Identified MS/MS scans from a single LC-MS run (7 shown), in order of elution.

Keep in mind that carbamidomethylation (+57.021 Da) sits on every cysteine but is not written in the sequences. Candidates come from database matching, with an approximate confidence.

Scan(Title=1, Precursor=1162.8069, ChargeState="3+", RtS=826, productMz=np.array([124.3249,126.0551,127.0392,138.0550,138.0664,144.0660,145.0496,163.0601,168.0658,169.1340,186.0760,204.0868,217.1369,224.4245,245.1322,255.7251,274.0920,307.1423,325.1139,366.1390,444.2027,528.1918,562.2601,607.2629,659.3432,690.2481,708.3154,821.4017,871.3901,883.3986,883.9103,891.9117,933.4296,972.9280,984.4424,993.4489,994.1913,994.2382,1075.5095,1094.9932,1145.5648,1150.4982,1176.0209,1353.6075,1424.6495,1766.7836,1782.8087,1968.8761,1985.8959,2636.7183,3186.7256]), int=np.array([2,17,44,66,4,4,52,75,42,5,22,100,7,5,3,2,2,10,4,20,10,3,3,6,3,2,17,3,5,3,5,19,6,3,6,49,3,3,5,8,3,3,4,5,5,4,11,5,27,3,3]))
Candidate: LMSTEASQN(+1702.58)ITYHCK with an M+1 precursor
Confidence: fairly confident
Mods: an N-glycan of composition HexNAc2Hex8 on N9; Elemental formula: C138H225N23O76S2
Annotated peaks:
307.1423  y2
444.2027  y3
607.2629  y4
708.3154  y5
821.4017  y6
245.1322  b2
562.2601  b5
1075.5095  b10
217.1369  a2
138.0550  HexNAc fragment oxonium
144.0660  HexNAc fragment oxonium
168.0658  HexNAc-2H2O oxonium
186.0760  HexNAc-H2O oxonium
204.0868  HexNAc oxonium
366.1390  HexHexNAc oxonium
528.1918  Hex2HexNAc oxonium
891.9117  Y0++
993.4489  Y1++
1094.9932  Y2++
1176.0209  Y3++
1782.8087  Y0
1985.8959  Y1

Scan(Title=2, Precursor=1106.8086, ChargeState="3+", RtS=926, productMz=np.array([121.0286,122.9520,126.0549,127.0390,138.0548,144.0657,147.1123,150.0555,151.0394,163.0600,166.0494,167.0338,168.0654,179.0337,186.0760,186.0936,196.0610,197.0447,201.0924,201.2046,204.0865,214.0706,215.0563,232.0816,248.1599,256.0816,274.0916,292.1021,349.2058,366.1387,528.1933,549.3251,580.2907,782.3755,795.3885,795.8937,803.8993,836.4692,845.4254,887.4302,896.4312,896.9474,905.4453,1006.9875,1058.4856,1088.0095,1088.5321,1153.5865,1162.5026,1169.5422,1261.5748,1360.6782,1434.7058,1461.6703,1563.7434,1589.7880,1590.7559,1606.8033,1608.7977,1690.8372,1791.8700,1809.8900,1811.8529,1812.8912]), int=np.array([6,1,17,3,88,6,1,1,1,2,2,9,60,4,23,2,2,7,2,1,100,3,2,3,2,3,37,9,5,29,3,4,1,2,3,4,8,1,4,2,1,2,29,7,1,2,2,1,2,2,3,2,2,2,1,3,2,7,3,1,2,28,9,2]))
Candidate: FVEGSHN(+1710.60)STVSLTTK with an M+1 precursor
Confidence: fairly confident
Mods: an N-glycan of composition HexNAc3Hex5NeuAc1 on N7; Elemental formula: C134H217N23O73
Annotated peaks:
147.1123  y1
248.1599  y2
349.2058  y3
549.3251  y5
836.4692  y8
1058.4856  b10
138.0548  HexNAc fragment oxonium
144.0657  HexNAc fragment oxonium
168.0654  HexNAc-2H2O oxonium
186.0760  HexNAc-H2O oxonium
204.0865  HexNAc oxonium
274.0916  NeuAc-H2O oxonium
292.1021  NeuAc oxonium
366.1387  HexHexNAc oxonium
528.1933  Hex2HexNAc oxonium
803.8993  Y0++
905.4453  Y1++
1006.9875  Y2++
1088.0095  Y3++
1606.8033  Y0
1809.8900  Y1

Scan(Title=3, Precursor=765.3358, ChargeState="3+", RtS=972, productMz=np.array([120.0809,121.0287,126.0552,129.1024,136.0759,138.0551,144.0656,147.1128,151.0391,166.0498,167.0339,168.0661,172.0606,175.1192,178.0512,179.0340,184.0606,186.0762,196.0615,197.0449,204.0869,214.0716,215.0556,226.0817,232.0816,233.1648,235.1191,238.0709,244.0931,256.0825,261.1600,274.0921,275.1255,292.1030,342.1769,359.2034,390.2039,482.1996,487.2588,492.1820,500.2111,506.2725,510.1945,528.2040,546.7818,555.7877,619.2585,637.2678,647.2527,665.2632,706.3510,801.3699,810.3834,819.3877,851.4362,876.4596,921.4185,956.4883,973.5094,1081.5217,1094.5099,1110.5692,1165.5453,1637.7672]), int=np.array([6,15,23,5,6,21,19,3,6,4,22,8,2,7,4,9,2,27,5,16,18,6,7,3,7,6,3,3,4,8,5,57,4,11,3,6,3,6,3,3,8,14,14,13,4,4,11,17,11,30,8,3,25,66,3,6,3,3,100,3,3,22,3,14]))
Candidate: ESSSHHPGIAEFPSR, carrying O-linked sugar of composition HexNAc1Hex1NeuAc1 (+656.228 Da) at an undetermined site
Confidence: fairly confident
Annotated peaks:
175.1192  y1
359.2034  y3
506.2725  y4
706.3510  y6
876.4596  y8
973.5094  y9
487.2588  y9++
1110.5692  y10
555.7877  y10++
528.2040  b5
665.2632  b6
342.1769  y3-NH3
956.4883  y9-NH3
546.7818  y10-H2O++
510.1945  b5-H2O
647.2527  b6-H2O
500.2111  a5
637.2678  a6
138.0551  HexNAc fragment oxonium
144.0656  HexNAc fragment oxonium
168.0661  HexNAc-2H2O oxonium
186.0762  HexNAc-H2O oxonium
204.0869  HexNAc oxonium
274.0921  NeuAc-H2O oxonium
292.1030  NeuAc oxonium
819.3877  Y0++
1637.7672  Y0
235.1191  int(HP)
275.1255  int(HH)
120.0809  imm F

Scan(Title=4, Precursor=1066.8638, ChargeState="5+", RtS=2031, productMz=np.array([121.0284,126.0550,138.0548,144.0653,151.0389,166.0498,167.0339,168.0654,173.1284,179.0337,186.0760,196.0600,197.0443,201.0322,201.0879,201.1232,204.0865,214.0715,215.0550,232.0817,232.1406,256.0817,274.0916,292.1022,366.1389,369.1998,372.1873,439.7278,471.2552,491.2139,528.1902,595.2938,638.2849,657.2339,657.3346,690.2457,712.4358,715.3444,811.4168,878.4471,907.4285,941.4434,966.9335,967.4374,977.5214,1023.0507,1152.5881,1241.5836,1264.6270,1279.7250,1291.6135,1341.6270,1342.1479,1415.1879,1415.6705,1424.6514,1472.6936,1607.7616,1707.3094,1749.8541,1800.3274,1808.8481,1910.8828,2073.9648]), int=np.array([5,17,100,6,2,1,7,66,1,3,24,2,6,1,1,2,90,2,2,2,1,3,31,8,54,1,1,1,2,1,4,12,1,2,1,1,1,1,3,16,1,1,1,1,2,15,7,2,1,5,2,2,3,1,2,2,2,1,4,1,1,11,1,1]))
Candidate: SLGNVNFTVSAEALESQELCGTEVPSVPEHGR with an N-glycan of about 1915 Da, composition not settled, taking the precursor as the M+2 isotope peak
Confidence: fairly confident
Annotated peaks:
232.1406  y2
369.1998  y3
595.2938  y5
878.4471  y8
439.7278  y8++
977.5214  y9
1264.6270  y12
1424.6514  y13
941.4434  y17++
1241.5836  y23++
1341.6270  y25++
201.1232  b2
372.1873  b4
471.2552  b5
715.3444  b7-NH3
173.1284  a2
138.0548  HexNAc fragment oxonium
144.0653  HexNAc fragment oxonium
168.0654  HexNAc-2H2O oxonium
186.0760  HexNAc-H2O oxonium
204.0865  HexNAc oxonium
366.1389  HexHexNAc oxonium
528.1902  Hex2HexNAc oxonium
1707.3094  Y0++
1808.8481  Y1++
201.0879  int(AE)

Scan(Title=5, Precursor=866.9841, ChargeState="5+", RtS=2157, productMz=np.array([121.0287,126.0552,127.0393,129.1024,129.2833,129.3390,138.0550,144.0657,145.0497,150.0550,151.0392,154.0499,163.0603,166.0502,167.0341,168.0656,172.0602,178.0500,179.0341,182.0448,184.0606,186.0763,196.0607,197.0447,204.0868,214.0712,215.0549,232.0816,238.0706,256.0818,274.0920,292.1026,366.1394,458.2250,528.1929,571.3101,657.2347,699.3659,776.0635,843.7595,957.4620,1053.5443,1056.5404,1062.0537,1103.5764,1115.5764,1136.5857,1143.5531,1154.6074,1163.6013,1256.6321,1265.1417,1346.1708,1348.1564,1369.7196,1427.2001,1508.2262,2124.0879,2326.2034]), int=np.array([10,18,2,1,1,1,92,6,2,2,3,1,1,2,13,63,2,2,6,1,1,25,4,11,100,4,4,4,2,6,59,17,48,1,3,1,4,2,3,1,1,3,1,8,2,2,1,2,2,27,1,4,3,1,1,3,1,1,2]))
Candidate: VDKDLQSLEDILHQVENK with an N-glycan of about 2206 Da, composition not settled, taking the precursor as the M+2 isotope peak
Confidence: fairly confident
Annotated peaks:
458.2250  b4
571.3101  b5
699.3659  b6
1143.5531  b10
1256.6321  b11
1369.7196  b12
129.1024  y1-H2O
138.0550  HexNAc fragment oxonium
144.0657  HexNAc fragment oxonium
168.0656  HexNAc-2H2O oxonium
186.0763  HexNAc-H2O oxonium
204.0868  HexNAc oxonium
274.0920  NeuAc-H2O oxonium
292.1026  NeuAc oxonium
366.1394  HexHexNAc oxonium
528.1929  Hex2HexNAc oxonium
657.2347  HexHexNAcNeuAc oxonium
776.0635  Y1+++
843.7595  Y2+++
1062.0537  Y0++
1163.6013  Y1++
1265.1417  Y2++

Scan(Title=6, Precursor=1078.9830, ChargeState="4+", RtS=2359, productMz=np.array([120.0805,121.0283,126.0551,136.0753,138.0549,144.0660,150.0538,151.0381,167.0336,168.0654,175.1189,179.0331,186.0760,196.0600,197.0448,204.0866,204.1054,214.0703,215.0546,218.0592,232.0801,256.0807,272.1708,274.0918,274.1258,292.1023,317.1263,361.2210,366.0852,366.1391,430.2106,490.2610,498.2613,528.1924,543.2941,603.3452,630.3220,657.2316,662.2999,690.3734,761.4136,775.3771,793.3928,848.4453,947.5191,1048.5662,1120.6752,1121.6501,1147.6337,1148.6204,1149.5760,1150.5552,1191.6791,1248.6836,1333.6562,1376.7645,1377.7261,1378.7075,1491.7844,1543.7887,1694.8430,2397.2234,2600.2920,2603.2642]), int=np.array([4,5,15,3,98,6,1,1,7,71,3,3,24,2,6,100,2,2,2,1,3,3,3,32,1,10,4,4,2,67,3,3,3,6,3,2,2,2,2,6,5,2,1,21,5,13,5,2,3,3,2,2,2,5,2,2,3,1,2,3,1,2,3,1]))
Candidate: GCVLLSYLN(+1913.68)ETVTVSASLESVR with an M+2 precursor
Confidence: fairly confident
Mods: an N-glycan of composition HexNAc4Hex5NeuAc1 on N9; Elemental formula: C176H292N32O89S
Annotated peaks:
175.1189  y1
361.2210  y3
490.2610  y4
603.3452  y5
690.3734  y6
761.4136  y7
848.4453  y8
947.5191  y9
1048.5662  y10
1147.6337  y11
1248.6836  y12
1377.7261  y13
1491.7844  y14
218.0592  b2
317.1263  b3
430.2106  b4
543.2941  b5
630.3220  b6
793.3928  b7
1149.5760  b10
775.3771  b7-H2O
138.0549  HexNAc fragment oxonium
144.0660  HexNAc fragment oxonium
168.0654  HexNAc-2H2O oxonium
186.0760  HexNAc-H2O oxonium
204.0866  HexNAc oxonium
274.0918  NeuAc-H2O oxonium
292.1023  NeuAc oxonium
366.1391  HexHexNAc oxonium
528.1924  Hex2HexNAc oxonium
657.2316  HexHexNAcNeuAc oxonium
2397.2234  Y0
2600.2920  Y1
136.0753  imm Y

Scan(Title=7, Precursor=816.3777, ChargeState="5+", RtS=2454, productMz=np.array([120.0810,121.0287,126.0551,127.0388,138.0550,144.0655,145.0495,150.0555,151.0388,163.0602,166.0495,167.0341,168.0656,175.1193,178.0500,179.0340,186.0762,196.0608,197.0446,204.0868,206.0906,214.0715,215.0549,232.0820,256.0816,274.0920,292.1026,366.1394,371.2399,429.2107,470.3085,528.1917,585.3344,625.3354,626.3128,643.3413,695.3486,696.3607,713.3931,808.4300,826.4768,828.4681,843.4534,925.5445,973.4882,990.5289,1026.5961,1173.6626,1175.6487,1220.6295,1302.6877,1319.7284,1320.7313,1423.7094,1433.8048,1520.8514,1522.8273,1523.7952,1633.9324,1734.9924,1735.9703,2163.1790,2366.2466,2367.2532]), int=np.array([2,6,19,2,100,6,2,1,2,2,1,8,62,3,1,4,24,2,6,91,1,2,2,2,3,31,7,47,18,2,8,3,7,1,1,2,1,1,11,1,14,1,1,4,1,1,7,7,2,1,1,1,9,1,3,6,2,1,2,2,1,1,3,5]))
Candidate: VSN(+1913.68)QTLSLFFTVLQDVPVR with an M+1 precursor
Confidence: fairly confident
Mods: an N-glycan of composition HexNAc4Hex5NeuAc1 on N3; Elemental formula: C172H278N30O82
Annotated peaks:
175.1193  y1
371.2399  y3
470.3085  y4
585.3344  y5
713.3931  y6
826.4768  y7
925.5445  y8
1026.5961  y9
1173.6626  y10
1320.7313  y11
1433.8048  y12
1520.8514  y13
1633.9324  y14
1734.9924  y15
429.2107  b4
643.3413  b6
843.4534  b8
990.5289  b9
696.3607  y6-NH3
625.3354  b6-H2O
626.3128  b6-NH3
973.4882  b9-NH3
1220.6295  b11-H2O
138.0550  HexNAc fragment oxonium
144.0655  HexNAc fragment oxonium
168.0656  HexNAc-2H2O oxonium
186.0762  HexNAc-H2O oxonium
204.0868  HexNAc oxonium
274.0920  NeuAc-H2O oxonium
292.1026  NeuAc oxonium
366.1394  HexHexNAc oxonium
528.1917  Hex2HexNAc oxonium
2163.1790  Y0
2366.2466  Y1
120.0810  imm F
2367.2532  Y1 isotope

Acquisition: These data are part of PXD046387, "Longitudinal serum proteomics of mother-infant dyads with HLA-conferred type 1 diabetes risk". The sample under study is from Homo sapiens. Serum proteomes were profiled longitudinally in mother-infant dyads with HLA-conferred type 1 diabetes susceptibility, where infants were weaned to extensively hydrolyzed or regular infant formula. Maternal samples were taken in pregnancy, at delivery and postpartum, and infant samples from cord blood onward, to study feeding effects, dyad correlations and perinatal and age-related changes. Experimental condition: material: cord blood serum; clinical group: HLA-conferred type 1 diabetes risk; time: birth. Proteins were subjected to digestion with trypsin. Recorded with HCD fragmentation (instrument: Q Exactive HF).